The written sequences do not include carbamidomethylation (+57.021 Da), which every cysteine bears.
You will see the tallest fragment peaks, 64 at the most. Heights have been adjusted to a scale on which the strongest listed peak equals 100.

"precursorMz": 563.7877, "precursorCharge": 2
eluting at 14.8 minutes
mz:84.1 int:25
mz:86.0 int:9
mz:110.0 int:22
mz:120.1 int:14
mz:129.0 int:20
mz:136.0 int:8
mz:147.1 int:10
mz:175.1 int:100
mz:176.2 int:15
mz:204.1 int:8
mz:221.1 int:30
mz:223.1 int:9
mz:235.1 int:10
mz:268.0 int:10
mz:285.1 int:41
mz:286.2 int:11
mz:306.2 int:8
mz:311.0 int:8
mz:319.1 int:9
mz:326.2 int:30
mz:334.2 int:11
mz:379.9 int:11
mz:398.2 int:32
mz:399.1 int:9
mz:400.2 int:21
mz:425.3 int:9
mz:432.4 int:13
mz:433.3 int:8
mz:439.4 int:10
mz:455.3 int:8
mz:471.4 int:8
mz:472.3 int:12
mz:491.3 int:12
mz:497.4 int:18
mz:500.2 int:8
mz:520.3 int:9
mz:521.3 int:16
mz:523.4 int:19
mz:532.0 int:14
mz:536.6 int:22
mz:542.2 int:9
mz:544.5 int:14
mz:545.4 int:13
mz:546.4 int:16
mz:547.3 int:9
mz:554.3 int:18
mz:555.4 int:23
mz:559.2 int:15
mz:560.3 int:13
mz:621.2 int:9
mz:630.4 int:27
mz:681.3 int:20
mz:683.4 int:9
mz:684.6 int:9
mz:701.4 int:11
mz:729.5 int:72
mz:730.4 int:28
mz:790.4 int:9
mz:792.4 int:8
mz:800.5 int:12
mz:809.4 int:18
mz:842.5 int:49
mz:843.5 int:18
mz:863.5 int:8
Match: M[+15.9949]HIVASPAER
Conf.: high, 99%
Modified residues: oxidation on M1
Elemental formula: C47H79N15O15S
Calculated mass: 1125.5601 Da
Error: +0.7 ppm
Intensity explained: 43%
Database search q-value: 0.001
Protein: UBA/TS-N domain-containing protein (TGME49_232180, S8F601)
Residues: 1643-1652
Organism: Toxoplasma gondii
Neutral mass: 1125.561 Da
Order not fixed by the main ion series: M1-H2, P7-E9
What each peak is:
mz:84.1 int:25 ?
mz:86.0 int:9 immonium L/I
mz:110.0 int:22 immonium H
mz:120.1 int:14 a1
mz:129.0 int:20 ?
mz:136.0 int:8 ?
mz:147.1 int:10 ?
mz:175.1 int:100 y1
mz:176.2 int:15 ?
mz:204.1 int:8 ?
mz:221.1 int:30 ?
mz:223.1 int:9 ?
mz:235.1 int:10 ?
mz:268.0 int:10 ?
mz:285.1 int:41 b2
mz:286.2 int:11 ?
mz:306.2 int:8 ?
mz:311.0 int:8 ?
mz:319.1 int:9 ?
mz:326.2 int:30 ?
mz:334.2 int:11 ?
mz:379.9 int:11 ?
mz:398.2 int:32 b3
mz:399.1 int:9 b3 isotope
mz:400.2 int:21 ?
mz:425.3 int:9 ?
mz:432.4 int:13 ?
mz:433.3 int:8 ?
mz:439.4 int:10 ?
mz:455.3 int:8 y4-17
mz:471.4 int:8 ?
mz:472.3 int:12 y4
mz:491.3 int:12 ?
mz:497.4 int:18 b4
mz:500.2 int:8 ?
mz:520.3 int:9 ?
mz:521.3 int:16 ?
mz:523.4 int:19 ?
mz:532.0 int:14 ?
mz:536.6 int:22 ?
mz:542.2 int:9 ?
mz:544.5 int:14 ?
mz:545.4 int:13 ?
mz:546.4 int:16 ?
mz:547.3 int:9 ?
mz:554.3 int:18 ?
mz:555.4 int:23 ?
mz:559.2 int:15 y5
mz:560.3 int:13 ?
mz:621.2 int:9 ?
mz:630.4 int:27 y6
mz:681.3 int:20 ?
mz:683.4 int:9 ?
mz:684.6 int:9 ?
mz:701.4 int:11 ?
mz:729.5 int:72 y7
mz:730.4 int:28 y7 isotope
mz:790.4 int:9 ?
mz:792.4 int:8 ?
mz:800.5 int:12 ?
mz:809.4 int:18 ?
mz:842.5 int:49 y8
mz:843.5 int:18 y8 isotope
mz:863.5 int:8 ?

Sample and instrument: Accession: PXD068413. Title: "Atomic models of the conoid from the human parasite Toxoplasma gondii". organism=Toxoplasma gondii. The digestion used trypsin. Acquisition instrument: Orbitrap Eclipse. Expect fragment mass errors of up to 0.5 m/z.